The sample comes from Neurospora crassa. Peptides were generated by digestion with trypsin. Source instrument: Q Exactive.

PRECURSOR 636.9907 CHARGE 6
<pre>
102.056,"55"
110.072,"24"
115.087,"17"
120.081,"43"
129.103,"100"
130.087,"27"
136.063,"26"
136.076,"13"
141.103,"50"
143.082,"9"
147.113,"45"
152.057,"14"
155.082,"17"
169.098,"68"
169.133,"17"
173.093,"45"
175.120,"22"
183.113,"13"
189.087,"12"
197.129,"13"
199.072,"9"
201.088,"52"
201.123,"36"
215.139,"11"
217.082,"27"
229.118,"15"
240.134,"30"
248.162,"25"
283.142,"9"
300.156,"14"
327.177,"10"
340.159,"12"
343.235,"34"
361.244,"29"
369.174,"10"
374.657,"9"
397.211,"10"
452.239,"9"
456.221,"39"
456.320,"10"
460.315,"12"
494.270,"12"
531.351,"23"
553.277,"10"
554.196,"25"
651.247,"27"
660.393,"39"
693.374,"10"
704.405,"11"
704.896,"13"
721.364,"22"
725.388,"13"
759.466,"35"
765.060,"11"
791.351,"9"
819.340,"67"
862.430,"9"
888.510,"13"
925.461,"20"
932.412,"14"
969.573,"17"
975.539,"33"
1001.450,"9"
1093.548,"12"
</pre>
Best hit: AEAEKPVEAPAPAAEEEVKS(ph)PGAAPANGVAADQKLPVK, probability 0.60
Neutral mass: 3815.901 Da
Ions assigned: 102.056 immonium E | 129.103 y1-H2O | 130.087 y1-NH3 | 147.113 y1 | 173.093 a2 | 201.088 b2 | 343.235 y3 | 456.320 y4 | 704.405 y14++ | 725.388 b7 | 925.461 b9 | 969.573 y9 | 1093.548 b11